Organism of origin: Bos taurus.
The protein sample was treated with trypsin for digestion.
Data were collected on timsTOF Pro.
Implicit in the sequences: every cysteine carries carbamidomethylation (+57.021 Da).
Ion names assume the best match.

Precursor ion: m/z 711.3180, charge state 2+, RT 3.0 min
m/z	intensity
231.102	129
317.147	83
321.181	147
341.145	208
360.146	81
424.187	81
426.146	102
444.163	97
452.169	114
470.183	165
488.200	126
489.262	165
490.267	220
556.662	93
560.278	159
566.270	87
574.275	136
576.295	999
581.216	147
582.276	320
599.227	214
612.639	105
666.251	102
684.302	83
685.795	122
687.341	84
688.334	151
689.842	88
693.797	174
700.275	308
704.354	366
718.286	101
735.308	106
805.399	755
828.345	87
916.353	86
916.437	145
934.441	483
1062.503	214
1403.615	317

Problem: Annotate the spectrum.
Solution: 321.181 -> y(3) +SSK, 489.262 -> y(5) +PA, 576.295 -> y(6) +S, 704.354 -> y(7) +Q, 805.399 -> y(8) +T, 934.441 -> y(9) +E, 1062.503 -> y(10) +Q, 582.276 -> y(11) 2+ +T, 488.200 -> b(4), 718.286 -> b(6) +ET, 916.437 -> y(9)-H2O, 470.183 -> b(4)-H2O, 599.227 -> b(5)-H2O, 700.275 -> b(6)-H2O, 828.345 -> b(7)-H2O, 916.353 -> b(8)-NH3, 317.147 -> internal TQS

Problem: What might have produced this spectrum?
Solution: EETQETQSPASSK - 99%

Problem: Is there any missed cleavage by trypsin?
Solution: None present.

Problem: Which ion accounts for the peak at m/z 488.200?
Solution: At m/z 488.200: b(4), corresponding to the first 4 residues (EETQ), charge 1+.

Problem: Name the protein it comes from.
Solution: MKI67 FHA domain-interacting nucleolar phosphoprotein (NIFK, Q3SZM1), residues 275 to 287.